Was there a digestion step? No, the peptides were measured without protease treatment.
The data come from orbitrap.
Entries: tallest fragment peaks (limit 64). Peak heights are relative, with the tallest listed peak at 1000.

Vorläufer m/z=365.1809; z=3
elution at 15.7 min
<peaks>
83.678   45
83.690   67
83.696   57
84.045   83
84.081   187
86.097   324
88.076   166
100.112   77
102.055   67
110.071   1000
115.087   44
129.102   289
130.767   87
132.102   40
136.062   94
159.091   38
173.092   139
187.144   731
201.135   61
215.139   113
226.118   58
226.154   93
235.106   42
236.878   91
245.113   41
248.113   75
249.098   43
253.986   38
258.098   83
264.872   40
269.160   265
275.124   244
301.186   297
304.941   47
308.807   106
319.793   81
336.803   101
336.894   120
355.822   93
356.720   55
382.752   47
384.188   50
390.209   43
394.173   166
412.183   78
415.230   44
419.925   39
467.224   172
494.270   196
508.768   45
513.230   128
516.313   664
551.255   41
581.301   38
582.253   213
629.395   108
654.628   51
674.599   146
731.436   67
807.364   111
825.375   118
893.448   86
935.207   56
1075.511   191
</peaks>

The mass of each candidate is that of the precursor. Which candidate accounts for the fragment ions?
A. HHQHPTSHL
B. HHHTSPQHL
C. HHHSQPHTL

(B)
Matching the b and y ions to the spectrum gives 4 for A, 8 for B and 3 for C.

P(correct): 99%
What each peak is:
84.045  imm(Q-NH3)
86.097  imm(L/I)
110.071  imm(H)
132.102  y1
248.113  b4-H2O++
269.160  y2
275.124  b2
384.188  a3
394.173  b3-H2O
412.183  b3
494.270  y4
513.230  b4
581.301  y5
582.253  b5-H2O
807.364  b7-H2O
825.375  b7